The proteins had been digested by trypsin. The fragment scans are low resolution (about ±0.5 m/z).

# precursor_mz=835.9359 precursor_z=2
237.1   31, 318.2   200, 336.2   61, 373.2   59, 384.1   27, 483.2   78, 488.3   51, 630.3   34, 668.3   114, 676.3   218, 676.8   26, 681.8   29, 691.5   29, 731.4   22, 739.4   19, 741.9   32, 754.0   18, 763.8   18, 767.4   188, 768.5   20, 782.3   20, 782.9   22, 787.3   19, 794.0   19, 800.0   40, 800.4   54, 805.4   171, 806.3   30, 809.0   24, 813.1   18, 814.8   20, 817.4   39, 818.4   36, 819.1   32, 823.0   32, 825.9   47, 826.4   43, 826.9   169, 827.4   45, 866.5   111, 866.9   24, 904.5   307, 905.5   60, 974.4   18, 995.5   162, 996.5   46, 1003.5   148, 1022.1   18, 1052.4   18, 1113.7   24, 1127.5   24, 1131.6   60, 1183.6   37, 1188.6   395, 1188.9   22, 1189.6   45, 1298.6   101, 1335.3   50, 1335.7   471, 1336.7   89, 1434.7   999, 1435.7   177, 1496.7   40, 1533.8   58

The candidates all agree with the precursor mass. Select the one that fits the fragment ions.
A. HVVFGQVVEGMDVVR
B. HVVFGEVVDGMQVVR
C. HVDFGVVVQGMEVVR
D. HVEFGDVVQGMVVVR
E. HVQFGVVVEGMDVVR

HVVFGQVVEGMDVVR, option A.

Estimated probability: 0.99
Annotation:
b2+	237.1
b3-H2O+	318.2
b3+	336.2
y3+	373.2
b4+	483.2
y4+	488.3
b6+	668.3
y6+	676.3
b7+	767.4
b7+ isotope	768.5
y7-H2O+	787.3
y7+	805.4
y7+ isotope	806.3
prec-H2O++	826.9
b8+	866.5
y8+	904.5
y8+ isotope	905.5
b9+	995.5
b9+ isotope	996.5
y9+	1003.5
y10-H2O+	1113.7
y10+	1131.6
b11+	1183.6
y11+	1188.6
b12+	1298.6
y12+	1335.7
y12+ isotope	1336.7
y13+	1434.7
y13+ isotope	1435.7
b14+	1496.7
y14+	1533.8